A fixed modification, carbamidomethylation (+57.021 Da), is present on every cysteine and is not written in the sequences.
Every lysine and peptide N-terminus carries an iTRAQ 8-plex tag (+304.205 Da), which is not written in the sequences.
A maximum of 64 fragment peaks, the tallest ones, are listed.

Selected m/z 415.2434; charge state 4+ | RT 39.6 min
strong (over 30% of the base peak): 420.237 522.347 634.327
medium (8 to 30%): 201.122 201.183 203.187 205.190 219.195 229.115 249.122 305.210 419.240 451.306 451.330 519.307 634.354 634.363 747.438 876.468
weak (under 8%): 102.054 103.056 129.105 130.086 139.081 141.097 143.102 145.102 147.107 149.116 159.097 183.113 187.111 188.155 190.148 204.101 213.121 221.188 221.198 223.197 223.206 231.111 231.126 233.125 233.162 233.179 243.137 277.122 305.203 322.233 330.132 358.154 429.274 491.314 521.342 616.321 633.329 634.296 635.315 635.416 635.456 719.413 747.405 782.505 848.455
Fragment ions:
| m/z | ion |
|---|---|
| 451.306 | y1 +K |
| 522.347 | y2 +A |
| 782.505 | y4 +FL |
| 420.237 | b1 +D |
| 519.307 | b2 +V |
| 634.327 | b3 +D |
| 747.405 | b4 +L |
| 876.468 | b5 +E |
| 616.321 | b3-18 |
| 491.314 | a2 |
| 848.455 | a5 |
| 102.054 | imm(E) |
| 305.210 | cleaved tag |
Best match: DVDLEFLAK
P(correct): 99%
Monoisotopic mass: 1656.9548 Da
From protein: Transitional endoplasmic reticulum ATPase (VCP, A0ABI7XLY1)
Residues: 662-670
Taxon: Felis catus
Precursor neutral mass: 1656.944 Da
Residues the ladder does not order: F6-L7

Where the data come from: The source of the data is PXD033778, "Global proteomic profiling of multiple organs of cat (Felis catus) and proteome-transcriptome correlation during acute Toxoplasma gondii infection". Sample from Felis catus. Sample details: time: 7 days post-infection. Proteolysis was carried out with trypsin. Tandem mass spectra were obtained on TripleTOF 5600.